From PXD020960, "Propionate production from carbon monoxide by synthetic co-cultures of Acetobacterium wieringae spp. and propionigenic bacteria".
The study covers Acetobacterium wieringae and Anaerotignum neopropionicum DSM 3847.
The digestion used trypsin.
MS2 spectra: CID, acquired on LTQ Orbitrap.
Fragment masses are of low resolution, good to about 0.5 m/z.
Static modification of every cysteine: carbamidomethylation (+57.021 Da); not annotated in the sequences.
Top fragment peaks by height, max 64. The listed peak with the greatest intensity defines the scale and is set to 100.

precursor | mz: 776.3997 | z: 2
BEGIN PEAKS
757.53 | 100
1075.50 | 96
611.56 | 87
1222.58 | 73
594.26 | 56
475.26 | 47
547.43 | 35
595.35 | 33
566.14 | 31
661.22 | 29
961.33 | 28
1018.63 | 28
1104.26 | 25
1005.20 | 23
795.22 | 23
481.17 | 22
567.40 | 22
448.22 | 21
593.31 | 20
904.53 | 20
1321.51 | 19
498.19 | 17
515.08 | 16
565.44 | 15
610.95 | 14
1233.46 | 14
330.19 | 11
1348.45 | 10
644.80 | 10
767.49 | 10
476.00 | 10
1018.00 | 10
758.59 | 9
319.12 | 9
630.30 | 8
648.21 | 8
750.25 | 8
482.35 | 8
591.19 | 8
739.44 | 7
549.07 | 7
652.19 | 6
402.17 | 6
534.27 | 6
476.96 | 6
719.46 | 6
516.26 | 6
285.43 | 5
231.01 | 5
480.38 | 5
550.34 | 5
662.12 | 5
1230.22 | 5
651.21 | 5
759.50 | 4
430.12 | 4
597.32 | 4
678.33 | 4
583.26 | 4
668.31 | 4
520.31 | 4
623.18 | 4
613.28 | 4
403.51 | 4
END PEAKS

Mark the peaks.
757.53: y7, 1075.50: y11, 611.56: y12^2, 1222.58: y12, 547.43: y5, 661.22: y13^2, 961.33: y9, 1018.63: y10, 795.22: b8, 481.17: y9^2, 448.22: y4, 904.53: y8, 1321.51: y13, 1233.46: b12, 330.19: b3, 1348.45: b13, 767.49: parent-18^2, 758.59: y7 isotope, 319.12: y3, 630.30: b7-18, 648.21: b7, 591.19: b6, 739.44: y7-18, 534.27: b5, 231.01: b2, 430.12: y4-18

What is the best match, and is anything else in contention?
1. MVVFGGGFPIVEDGK (0.99)

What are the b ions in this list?
b2, b3, b5, b6, b7, b8, b12 and b13.

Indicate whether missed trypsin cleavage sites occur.
Missed cleavages: none.

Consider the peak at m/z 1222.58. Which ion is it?
The ion observed at m/z 1222.58 is y12. It represents the last 12 residues (FGGGFPIVEDGK), charge 1+.

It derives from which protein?
Heme-binding protein (ACWI_00910, A0A1F2PMK8, Acetobacterium wieringae), residues 95 to 109.